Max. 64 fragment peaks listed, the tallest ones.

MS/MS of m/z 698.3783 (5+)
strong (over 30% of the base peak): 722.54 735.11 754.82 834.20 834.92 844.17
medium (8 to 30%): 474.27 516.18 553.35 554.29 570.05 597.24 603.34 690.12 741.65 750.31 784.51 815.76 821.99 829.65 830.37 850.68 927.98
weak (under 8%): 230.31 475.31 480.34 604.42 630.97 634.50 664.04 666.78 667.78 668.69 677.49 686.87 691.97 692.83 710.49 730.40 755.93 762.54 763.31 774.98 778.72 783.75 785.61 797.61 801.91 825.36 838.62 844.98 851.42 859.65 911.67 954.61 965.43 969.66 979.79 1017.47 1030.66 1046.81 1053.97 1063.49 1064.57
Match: [+229.1629]-EDESIRPFK[+229.1629]VETSDEEIK[+229.1629]DLHQR (0.99)
Formula: C143[13C]12H250N37[15N]3O50
Theoretical neutral mass: 3486.8563 Da
Mass error: -0.3 ppm
Share of listed intensity explained: 24%
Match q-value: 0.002
Protein match: Epoxide hydrolase 1 (Ephx1, Q9D379)
Residues: 44-66
Measured neutral mass: 3486.855 Da
Order not shown by the fragments: E1-D2, S4-R6, P7-V10, T12-D14, I17-D19, L20-R23
Peak assignments: 474.27 (b2); 475.31 (b2 M+1); 553.35 (y4); 554.29 (y4 M+1); 570.05 (y7++); 597.24 (b11+++); 603.34 (b3); 604.42 (b3 M+1); 690.12 (b4 or y9-H2O++); 784.51 (b16+++); 830.37 (b10++); 844.17 (y17+++); 850.68 (y12++); 1046.81 (b14++)

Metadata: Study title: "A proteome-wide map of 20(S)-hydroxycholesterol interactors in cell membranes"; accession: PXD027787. This sample is of Mus musculus origin. Recorded for this sample: strain: NIH3T3; material: cell lysate; extract: biotinylated 20(S)-hydroxycholesterol probe pulldown; method: TMT6plex labelling, real-time search. Proteolysis: trypsin. Peptide fragmentation: CID. MS2 resolution: low (0.5 m/z tolerance).